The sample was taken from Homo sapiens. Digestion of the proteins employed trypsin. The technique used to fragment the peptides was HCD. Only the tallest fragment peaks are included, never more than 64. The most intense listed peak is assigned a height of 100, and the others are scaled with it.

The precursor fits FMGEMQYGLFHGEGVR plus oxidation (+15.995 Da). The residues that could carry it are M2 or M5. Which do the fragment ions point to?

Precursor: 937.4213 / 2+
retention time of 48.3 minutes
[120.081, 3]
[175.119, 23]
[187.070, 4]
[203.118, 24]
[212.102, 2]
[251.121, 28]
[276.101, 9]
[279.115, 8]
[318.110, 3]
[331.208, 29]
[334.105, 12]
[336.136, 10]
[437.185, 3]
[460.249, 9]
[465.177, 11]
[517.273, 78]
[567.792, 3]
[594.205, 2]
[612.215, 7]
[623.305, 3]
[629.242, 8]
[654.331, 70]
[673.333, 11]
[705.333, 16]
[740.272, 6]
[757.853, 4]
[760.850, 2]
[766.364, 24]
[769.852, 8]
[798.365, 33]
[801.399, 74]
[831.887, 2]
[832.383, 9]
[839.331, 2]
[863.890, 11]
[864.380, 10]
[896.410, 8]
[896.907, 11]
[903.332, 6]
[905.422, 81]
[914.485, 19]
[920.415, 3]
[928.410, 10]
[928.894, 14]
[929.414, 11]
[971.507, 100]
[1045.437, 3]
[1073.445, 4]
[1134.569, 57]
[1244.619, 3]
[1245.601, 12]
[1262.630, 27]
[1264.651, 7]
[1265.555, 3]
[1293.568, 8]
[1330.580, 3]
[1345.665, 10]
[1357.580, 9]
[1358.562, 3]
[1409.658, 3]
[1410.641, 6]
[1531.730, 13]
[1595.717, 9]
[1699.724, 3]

The location is M5: FMGEM(ox)QYGLFHGEGVR. ion(s): b4 at 465.177, y12(2+) at 705.333 and y14(2+) at 798.365 | fits: M5 | does not fit: M2.

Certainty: very high, 99%
Matched peaks: y1 at 175.119, y3 at 331.208, y4 at 460.249, y5 at 517.273, y6 at 654.331, y7 at 801.399, y8 at 914.485, y9 at 971.507, y10 at 1134.569, y10(2+) at 567.792, y11 at 1262.630, y12 at 1409.658, y12(2+) at 705.333, y13(2+) at 769.852, y14 at 1595.717, y14(2+) at 798.365, y15(2+) at 863.890, b2 at 279.115, b3 at 336.136, b4 at 465.177, b5 at 612.215, b6 at 740.272, b7 at 903.332, b9 at 1073.445, b11 at 1357.580, b15 at 1699.724, y11-H2O at 1244.619, y11-NH3 at 1245.601, y11-NH3(2+) at 623.305, y12-CH4SO at 1345.665, y12-CH4SO(2+) at 673.333, y13-H2O(2+) at 760.850, y14-CH4SO at 1531.730, y14-CH4SO(2+) at 766.364, y15-CH4SO(2+) at 831.887, b5-H2O at 594.205, b11-CH4SO at 1293.568, a2 at 251.121, a4 at 437.185, p-CH4SO(2+) at 905.422, p-H2O(2+) at 928.410, internal GE at 187.070, internal M(ox)Q at 276.101, internal MGE at 318.110, internal GEM(ox) at 334.105, imm F at 120.081